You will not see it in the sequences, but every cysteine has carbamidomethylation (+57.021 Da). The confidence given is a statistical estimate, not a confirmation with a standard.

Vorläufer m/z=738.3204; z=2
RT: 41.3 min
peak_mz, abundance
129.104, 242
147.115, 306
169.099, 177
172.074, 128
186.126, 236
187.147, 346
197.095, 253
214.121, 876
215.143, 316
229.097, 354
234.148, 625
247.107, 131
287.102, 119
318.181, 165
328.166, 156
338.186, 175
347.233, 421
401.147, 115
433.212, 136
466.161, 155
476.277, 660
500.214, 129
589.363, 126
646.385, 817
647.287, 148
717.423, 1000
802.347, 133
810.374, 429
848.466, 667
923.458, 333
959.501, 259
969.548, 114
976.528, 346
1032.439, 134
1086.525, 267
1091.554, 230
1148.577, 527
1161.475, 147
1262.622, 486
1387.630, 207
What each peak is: y7 = 810.374 | y8 = 923.458 | y1 = 147.115 | y9 = 1086.525 | y1-H2O = 129.104 | y3 = 318.181 | y4 = 433.212
Leading candidate: GDGCYLYDVDGNK - strong
Modified residues: only the fixed ones | Elemental formula: C62H90N16O24S | Calculated mass: 1474.6035 Da | Precursor error: +15.4 ppm | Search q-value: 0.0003 | Residues the ladder does not order: G1-C4, Y7-V9, G11-N12
Probably co-isolated: VNNGDQMAGIELSK, 2+, precursor 738.37. Ions: b2 = 214.121 | y2 = 234.148 | b3 = 328.166 | y3 = 347.233 | y4 = 476.277 | b5 = 500.214 | y5 = 589.363 | y6 = 646.385 | y7 = 717.423 | y8 = 848.466 | y9 = 976.528 | y10 = 1091.554 | y11 = 1148.577 | y12 = 1262.622

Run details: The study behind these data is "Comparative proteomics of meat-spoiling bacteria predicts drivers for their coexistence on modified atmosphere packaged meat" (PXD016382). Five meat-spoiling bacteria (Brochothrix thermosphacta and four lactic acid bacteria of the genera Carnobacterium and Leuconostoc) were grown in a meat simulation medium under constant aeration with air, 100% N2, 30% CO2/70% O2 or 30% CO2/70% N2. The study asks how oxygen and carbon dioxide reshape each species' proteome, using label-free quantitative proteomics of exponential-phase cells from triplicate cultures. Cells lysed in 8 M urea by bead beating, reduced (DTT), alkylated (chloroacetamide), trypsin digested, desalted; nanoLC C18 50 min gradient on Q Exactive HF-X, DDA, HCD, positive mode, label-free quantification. Sample details: material: bacterial cells; medium: meat simulation medium; time: exponential growth phase. The proteins had been digested by trypsin. Spectra from Q Exactive HF-X, fragmentation method HCD.